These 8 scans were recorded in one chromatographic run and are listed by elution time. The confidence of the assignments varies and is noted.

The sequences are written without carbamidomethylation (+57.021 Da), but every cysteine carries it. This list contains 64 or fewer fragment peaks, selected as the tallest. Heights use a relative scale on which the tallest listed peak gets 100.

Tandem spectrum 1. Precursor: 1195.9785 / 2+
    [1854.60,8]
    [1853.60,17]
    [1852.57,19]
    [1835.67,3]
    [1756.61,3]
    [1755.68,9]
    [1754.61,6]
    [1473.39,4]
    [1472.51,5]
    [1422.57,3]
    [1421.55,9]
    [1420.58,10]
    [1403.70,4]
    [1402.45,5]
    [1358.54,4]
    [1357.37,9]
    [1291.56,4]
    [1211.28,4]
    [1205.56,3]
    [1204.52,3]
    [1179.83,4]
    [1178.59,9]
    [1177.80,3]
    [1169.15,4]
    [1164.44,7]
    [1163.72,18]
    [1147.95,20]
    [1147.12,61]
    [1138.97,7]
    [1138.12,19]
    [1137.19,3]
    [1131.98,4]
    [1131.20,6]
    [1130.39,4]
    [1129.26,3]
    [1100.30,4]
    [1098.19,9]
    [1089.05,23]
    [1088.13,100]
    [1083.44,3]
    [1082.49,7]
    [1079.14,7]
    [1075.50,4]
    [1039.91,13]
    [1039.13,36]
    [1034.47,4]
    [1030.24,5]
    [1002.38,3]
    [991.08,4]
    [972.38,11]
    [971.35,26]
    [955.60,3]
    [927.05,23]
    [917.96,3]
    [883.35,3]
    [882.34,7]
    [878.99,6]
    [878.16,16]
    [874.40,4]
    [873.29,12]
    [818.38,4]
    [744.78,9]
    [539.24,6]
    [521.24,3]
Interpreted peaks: 971.35 -> y9 | 1100.30 -> y10 +E | 1357.37 -> y13 +GAE | 1472.51 -> y14 +D | 1755.68 -> y17 +PAD | 927.05 -> y18^2 +P | 1088.13 -> y21^2 +PPQ | 539.24 -> b5 | 1034.47 -> b10 | 1291.56 -> b13 +GAE | 1420.58 -> b14 +E | 873.29 -> y9-98 | 1002.38 -> y10-98 | 1754.61 -> y18-98 | 1835.67 -> y18-17 | 1039.13 -> y21-98^2 | 878.16 -> y18-98^2 or y17^2 | 1852.57 -> y18 or b18-18 | 1147.12 -> precursor-98^2 | 972.38 -> y9 iso1 | 1358.54 -> y13 iso1 | 1421.55 -> b14 iso1 | 1473.39 -> y14 iso1 | 1756.61 -> y17 iso1
Suggested sequence: ESPPQPPADDGAEEPGS(+79.97)ETSDAK 40% / ESPPQPPADDGAEEPGSETS(+79.97)DAK 40% / ESPPQPPADDGAEEPGSET(+79.97)SDAK 20%
Positional isomers that this scan does not fully resolve.

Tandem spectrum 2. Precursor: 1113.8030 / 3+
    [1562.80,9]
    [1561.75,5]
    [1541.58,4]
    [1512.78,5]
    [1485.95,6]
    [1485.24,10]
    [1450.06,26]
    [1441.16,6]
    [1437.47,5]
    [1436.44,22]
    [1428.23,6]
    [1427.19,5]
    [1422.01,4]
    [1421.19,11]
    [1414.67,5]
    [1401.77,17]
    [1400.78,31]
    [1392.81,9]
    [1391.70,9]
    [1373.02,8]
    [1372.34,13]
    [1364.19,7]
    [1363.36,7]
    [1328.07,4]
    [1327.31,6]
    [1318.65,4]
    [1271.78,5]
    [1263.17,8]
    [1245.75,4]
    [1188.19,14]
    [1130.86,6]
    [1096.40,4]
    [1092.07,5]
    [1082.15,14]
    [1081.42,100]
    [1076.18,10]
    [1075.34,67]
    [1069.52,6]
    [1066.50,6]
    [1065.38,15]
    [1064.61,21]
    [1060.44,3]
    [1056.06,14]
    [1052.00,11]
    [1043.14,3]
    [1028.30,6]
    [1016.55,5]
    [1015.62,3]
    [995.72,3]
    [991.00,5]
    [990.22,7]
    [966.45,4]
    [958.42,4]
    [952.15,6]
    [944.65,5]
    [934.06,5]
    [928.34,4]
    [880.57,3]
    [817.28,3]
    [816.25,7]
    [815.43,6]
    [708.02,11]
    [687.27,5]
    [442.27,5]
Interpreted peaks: 687.27 -> y6 | 816.25 -> y7 +E | 1060.44 -> y9 +ED | 1414.67 -> y12 +PEK | 708.02 -> y12^2 | 815.43 -> y14^2 +SK | 944.65 -> y16^2 +EE | 1188.19 -> y20^2 | 1245.75 -> y21^2 +D | 1421.19 -> y24^2 +PSS(+79.97) | 1450.06 -> y25^2 +G | 1485.24 -> y26^2 +A | 1541.58 -> y27^2 +L | 1052.00 -> y28^3 +A | 442.27 -> b5 | 1561.75 -> b28^2 | 1400.78 -> y25-98^2 | 1436.44 -> y26-98^2 | 1512.78 -> b28-98^2 | 1372.34 -> y24-98^2 or y23^2 | 1081.42 -> precursor-98^3 | 817.28 -> y7 iso1
Suggested sequence: VSALAGPSS(+79.97)DDENEEESKPEKEDEPQEDAK 55% / VSALAGPS(+79.97)SDDENEEESKPEKEDEPQEDAK 45%
Positional isomers that this scan does not fully resolve.

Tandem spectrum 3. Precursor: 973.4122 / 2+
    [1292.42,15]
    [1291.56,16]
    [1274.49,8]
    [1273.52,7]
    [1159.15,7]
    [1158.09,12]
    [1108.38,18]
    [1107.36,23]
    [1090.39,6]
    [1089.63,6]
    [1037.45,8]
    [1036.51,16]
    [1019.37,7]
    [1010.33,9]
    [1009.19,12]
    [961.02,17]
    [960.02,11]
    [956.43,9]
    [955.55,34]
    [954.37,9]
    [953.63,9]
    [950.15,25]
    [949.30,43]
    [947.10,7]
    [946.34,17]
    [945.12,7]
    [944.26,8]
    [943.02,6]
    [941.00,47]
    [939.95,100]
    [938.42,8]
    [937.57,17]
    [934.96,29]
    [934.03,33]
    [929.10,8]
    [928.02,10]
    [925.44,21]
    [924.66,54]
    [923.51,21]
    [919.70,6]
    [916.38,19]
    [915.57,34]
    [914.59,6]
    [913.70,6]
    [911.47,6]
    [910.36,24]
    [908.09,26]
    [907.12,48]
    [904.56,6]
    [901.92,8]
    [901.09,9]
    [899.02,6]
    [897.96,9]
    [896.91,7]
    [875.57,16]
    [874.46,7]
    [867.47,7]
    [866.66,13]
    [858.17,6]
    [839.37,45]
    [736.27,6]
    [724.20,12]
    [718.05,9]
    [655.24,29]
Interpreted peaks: 655.24 -> y6 | 839.37 -> y8 +PS | 910.36 -> y9 +A | 1036.51 -> b11 | 1107.36 -> b12 +A | 1291.56 -> b14 +PS | 938.42 -> b11-98 | 1019.37 -> b11-17 | 1273.52 -> b14-18 | 1274.49 -> b14-17 | 736.27 -> a8 | 924.66 -> precursor-98^2 | 911.47 -> y9 iso1 | 1037.45 -> b11 iso1 | 1108.38 -> b12 iso1 | 1292.42 -> b14 iso1
Suggested sequence: LGGS(+79.97)PTNGNSAAPSPPESEP 40% / LGGSPTNGNS(+79.97)AAPSPPESEP 15% / LGGSPT(+79.97)NGNSAAPSPPESEP 5% / something unlisted 40%
Positional isomers that this scan does not fully resolve.

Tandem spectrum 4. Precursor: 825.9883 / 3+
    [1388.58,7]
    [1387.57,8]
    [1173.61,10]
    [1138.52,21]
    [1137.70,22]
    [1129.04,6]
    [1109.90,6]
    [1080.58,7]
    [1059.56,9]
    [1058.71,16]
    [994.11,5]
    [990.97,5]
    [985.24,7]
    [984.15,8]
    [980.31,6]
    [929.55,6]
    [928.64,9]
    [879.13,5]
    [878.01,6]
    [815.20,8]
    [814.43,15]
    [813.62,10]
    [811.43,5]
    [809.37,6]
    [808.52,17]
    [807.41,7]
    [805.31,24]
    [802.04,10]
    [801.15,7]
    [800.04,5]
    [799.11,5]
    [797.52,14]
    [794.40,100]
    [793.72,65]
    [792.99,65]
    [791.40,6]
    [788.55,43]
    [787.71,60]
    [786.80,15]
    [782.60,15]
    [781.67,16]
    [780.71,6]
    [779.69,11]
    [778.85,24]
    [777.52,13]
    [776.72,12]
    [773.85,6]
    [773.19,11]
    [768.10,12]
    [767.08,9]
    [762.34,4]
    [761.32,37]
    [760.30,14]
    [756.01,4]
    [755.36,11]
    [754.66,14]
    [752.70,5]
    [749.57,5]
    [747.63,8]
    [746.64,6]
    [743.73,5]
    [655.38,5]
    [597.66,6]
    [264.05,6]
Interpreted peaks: 597.66 -> y10^2 | 878.01 -> y15^2 | 928.64 -> y16^2 +T | 1058.71 -> y18^2 +ME | 1137.70 -> y20^2 +GT | 984.15 -> y17-18^2 | 791.40 -> b8-18 | 793.72 -> precursor-98^3
Suggested sequence: MAGTMETSEMVNGAAEQRTS(+79.97)S(+79.97)K 30% / MAGTMETSEMVNGAAEQRT(+79.97)SS(+79.97)K 15% / MAGTMETSEMVNGAAEQRT(+79.97)S(+79.97)SK 10% / MAGTMETS(+79.97)EMVNGAAEQRTSS(+79.97)K 5% / something unlisted 40%
Positional isomers that this scan does not fully resolve.

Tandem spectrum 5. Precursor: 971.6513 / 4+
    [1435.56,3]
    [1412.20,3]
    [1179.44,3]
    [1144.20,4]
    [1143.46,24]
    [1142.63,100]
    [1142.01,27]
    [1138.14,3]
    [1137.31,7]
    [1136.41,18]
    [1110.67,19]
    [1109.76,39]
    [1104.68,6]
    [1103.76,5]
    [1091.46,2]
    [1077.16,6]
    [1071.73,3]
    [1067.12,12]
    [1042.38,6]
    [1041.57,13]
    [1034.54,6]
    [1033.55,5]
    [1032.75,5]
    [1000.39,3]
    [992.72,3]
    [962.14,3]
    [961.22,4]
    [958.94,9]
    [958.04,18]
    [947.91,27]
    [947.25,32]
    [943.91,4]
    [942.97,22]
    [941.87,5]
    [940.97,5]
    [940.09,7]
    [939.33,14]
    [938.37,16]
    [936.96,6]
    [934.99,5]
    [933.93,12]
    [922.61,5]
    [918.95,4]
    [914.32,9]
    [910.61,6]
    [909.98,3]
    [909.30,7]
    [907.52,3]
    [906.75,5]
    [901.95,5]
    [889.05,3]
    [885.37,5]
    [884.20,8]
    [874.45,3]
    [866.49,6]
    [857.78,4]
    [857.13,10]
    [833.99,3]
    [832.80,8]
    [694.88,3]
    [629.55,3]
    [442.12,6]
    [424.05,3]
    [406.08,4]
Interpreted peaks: 958.04 -> y18^2 | 1041.57 -> y19^2 +S(+79.97) | 1067.12 -> y29^3 | 1142.63 -> y31^3 +PE | 901.95 -> b16^2 | 992.72 -> y19-98^2 | 442.12 -> b4-18 | 1109.76 -> y30^3 or y31-98^3 | 947.25 -> precursor-98^4
Suggested sequence: ETTQPETCDGHGCETVS(+79.97)PSNSATPVSLGVQS(+79.97)PEHK 60% / ETTQPETCDGHGCETVS(+79.97)PSNSAT(+79.97)PVSLGVQSPEHK 5% / ETTQPETCDGHGCETVS(+79.97)PSNSATPVS(+79.97)LGVQSPEHK 5% / something unlisted 30%
Positional isomers that this scan does not fully resolve.

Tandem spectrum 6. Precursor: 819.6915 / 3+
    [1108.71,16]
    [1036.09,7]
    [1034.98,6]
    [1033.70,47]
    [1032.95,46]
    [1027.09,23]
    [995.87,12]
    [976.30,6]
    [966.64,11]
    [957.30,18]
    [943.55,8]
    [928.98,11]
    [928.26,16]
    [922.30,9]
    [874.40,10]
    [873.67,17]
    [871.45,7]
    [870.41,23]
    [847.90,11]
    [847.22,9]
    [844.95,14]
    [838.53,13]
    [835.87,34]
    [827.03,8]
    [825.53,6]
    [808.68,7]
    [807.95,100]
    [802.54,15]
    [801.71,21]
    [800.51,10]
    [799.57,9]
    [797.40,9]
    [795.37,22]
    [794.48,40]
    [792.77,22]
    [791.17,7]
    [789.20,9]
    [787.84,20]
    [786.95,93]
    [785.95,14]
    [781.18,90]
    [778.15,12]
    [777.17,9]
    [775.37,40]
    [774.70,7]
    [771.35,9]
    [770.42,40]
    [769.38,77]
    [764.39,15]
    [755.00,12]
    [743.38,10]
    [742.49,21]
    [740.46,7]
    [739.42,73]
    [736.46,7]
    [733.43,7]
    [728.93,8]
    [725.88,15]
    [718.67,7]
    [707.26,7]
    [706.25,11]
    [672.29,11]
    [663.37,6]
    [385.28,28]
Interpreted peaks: 672.29 -> y6 | 769.38 -> y7 +P | 385.28 -> y7^2 | 870.41 -> y8 +T | 1036.09 -> y18^2 | 764.39 -> b7 | 794.48 -> b14^2 | 1034.98 -> b19^2 | 943.55 -> y17-18^2 | 835.87 -> b15-18^2 | 786.95 -> precursor-98^3 | 770.42 -> y7 iso1 | 871.45 -> y8 iso1
Suggested sequence: DVATS(+79.97)PIS(+79.97)PTENNTTPPDALTR 40% / DVAT(+79.97)SPIS(+79.97)PTENNTTPPDALTR 5% / DVATS(+79.97)PISPT(+79.97)ENNTTPPDALTR 5% / something unlisted 50%
Positional isomers that this scan does not fully resolve.

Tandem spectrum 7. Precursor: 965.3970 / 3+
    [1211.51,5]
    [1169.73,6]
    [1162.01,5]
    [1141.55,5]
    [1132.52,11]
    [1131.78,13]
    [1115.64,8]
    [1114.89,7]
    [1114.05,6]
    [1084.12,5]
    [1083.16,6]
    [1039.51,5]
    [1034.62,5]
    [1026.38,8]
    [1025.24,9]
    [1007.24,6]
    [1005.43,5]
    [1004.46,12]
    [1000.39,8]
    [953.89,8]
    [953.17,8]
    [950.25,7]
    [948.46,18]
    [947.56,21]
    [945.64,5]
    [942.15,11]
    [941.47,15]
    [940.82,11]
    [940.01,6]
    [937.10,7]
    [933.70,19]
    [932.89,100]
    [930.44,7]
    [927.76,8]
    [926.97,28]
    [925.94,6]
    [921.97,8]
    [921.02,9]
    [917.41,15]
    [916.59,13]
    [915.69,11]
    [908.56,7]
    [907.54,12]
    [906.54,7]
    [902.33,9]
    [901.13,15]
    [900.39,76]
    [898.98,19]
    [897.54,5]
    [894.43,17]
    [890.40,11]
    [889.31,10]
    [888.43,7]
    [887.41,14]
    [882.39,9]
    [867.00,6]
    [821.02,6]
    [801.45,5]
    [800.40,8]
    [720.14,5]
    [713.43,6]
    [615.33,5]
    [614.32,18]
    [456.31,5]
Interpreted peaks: 456.31 -> y4 | 614.32 -> y6 +GT | 713.43 -> y7 +V | 800.40 -> y8 +S | 887.41 -> y9 +S | 1115.64 -> y11 +DI | 821.02 -> y15^2 | 890.40 -> b14^2 | 1004.46 -> b16^2 +DI | 907.54 -> b24^3 | 898.98 -> b15-98^2 | 932.89 -> precursor-98^3 | 615.33 -> y6 iso1 | 801.45 -> y8 iso1 | 888.43 -> y9 iso1
Suggested sequence: T(+79.97)EAMTRDS(+79.97)SDEHCVDISSVGTPLAR 50% / T(+79.97)EAMTRDSS(+79.97)DEHCVDISSVGTPLAR 10% / TEAMT(+79.97)RDS(+79.97)SDEHCVDISSVGTPLAR 10% / T(+79.97)EAMT(+79.97)RDSSDEHCVDISSVGTPLAR 10% / something unlisted 20%
Positional isomers that this scan does not fully resolve.

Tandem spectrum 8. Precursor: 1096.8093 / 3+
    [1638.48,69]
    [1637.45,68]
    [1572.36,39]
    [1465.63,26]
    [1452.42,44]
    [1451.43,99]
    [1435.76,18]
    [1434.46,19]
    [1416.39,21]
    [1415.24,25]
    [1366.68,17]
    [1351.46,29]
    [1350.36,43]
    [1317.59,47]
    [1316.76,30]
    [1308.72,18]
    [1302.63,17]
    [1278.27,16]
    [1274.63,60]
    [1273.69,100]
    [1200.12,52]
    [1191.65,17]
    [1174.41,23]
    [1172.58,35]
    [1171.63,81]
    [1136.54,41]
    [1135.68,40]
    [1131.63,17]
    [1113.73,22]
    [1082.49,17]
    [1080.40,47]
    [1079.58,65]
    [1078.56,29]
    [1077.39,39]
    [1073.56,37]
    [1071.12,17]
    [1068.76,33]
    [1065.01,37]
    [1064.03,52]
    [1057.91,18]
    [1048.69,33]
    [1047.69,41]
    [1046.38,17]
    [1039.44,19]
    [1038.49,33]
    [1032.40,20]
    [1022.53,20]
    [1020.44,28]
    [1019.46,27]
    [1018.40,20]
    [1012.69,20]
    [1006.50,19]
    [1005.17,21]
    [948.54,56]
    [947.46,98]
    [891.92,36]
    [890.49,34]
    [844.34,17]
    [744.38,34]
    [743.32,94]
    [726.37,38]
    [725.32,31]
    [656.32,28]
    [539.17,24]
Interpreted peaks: 656.32 -> y6 | 743.32 -> y7 +S | 890.49 -> y8 +F | 947.46 -> y9 +G | 1018.40 -> y10 +A | 1131.63 -> y11 +L | 1077.39 -> y19^2 | 725.32 -> b8 | 1006.50 -> b11 +PLA | 1079.58 -> b20^2 | 1171.63 -> b22^2 +LA | 1200.12 -> b23^2 +G | 1273.69 -> b24^2 +F | 1415.24 -> b27^2 +SPV | 1113.73 -> y11-18 | 1434.46 -> b15-98 | 1135.68 -> b12 or b21^2 | 1316.76 -> b26-98^2 or b25^2 | 1064.03 -> precursor-98^3 | 744.38 -> y7 iso1 | 948.54 -> y9 iso1
Suggested sequence: SAPPAGDEPLAETES(+79.97)ES(+79.97)EAELAGFSPVVDVK 55% / SAPPAGDEPLAET(+79.97)ESES(+79.97)EAELAGFSPVVDVK 15% / SAPPAGDEPLAET(+79.97)ES(+79.97)ESEAELAGFSPVVDVK 10% / something unlisted 20%
Positional isomers that this scan does not fully resolve.

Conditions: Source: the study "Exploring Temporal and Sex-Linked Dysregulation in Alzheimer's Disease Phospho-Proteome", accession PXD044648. The sample was taken from Mus musculus. Hippocampus lysed in 2% SDS with protease/phosphatase inhibitors, FASP digestion with LysC/trypsin, C18 desalting, TiO2 phosphopeptide enrichment; 300 ng injected, randomized; NanoAcquity UPLC with Orbitrap Elite LC-MS/MS. Conditions of this sample: material: hippocampus; time: 9 months of age; extract: TiO2-enriched phosphopeptides. Proteins were cut into peptides with trypsin. Fragmentation by CID; spectra measured on LTQ Orbitrap Elite. Fragment tolerance: 0.5 m/z.